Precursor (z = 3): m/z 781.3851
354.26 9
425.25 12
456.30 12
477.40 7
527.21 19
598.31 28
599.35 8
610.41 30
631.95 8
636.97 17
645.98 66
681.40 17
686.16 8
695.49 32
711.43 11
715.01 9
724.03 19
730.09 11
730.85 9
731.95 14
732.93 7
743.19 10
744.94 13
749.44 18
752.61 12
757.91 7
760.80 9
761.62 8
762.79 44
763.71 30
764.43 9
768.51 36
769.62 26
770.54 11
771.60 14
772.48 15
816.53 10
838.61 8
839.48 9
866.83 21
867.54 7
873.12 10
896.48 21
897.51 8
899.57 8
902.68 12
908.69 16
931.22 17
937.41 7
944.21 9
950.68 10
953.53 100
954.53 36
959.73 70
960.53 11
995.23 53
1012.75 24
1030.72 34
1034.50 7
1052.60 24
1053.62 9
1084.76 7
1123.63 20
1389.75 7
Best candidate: PGGAAAGGAGHTEGQAVGGAGLAAHGSR
Est. probability: 99%
Runners-up: none
Modified residues: none
Formula: C95H152N36O34
Theoretical neutral mass: 2341.1272 Da
Cleavages seen: 21 of 27
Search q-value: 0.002
Neutral mass: 2341.133 Da
Specificity: one end was not made by the enzyme
Peak assignments:
- 354.26: b5
- 425.25: b6
- 456.30: y4
- 477.40: y11²⁺
- 527.21: y5
- 598.31: y6
- 599.35: y6 M+1
- 610.41: b15²⁺ or b9
- 636.97: b16-H2O²⁺
- 645.98: b16²⁺
- 695.49: b17²⁺
- 711.43: y7
- 715.01: b18-H2O²⁺
- 724.03: b18²⁺
- 730.09: y26³⁺
- 752.61: b19²⁺
- 768.51: y8
- 816.53: b21²⁺
- 838.61: y18²⁺
- 839.48: y9
- 866.83: y19²⁺
- 873.12: b22²⁺
- 896.48: y10
- 897.51: y10 M+1
- 899.57: b23-H2O²⁺
- 902.68: y20²⁺
- 908.69: b23²⁺
- 931.22: y21²⁺
- 944.21: b24²⁺
- 950.68: y22-H2O²⁺
- 953.53: y11
- 954.53: y11 M+1
- 959.73: y22²⁺
- 995.23: y23²⁺
- 1012.75: b25²⁺
- 1030.72: y24²⁺
- 1034.50: b13
- 1052.60: y12
- 1053.62: y12 M+1
- 1084.76: b27²⁺
- 1123.63: y13
- 1389.75: b17

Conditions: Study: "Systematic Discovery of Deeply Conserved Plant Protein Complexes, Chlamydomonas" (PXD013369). Derived from Chlamydomonas reinhardtii. Conditions of this sample: run type: fraction series; material: whole cells; fraction: 50. Proteins were proteolysed with trypsin. The data were collected using CID fragmentation. Fragment tolerance: 0.5 m/z.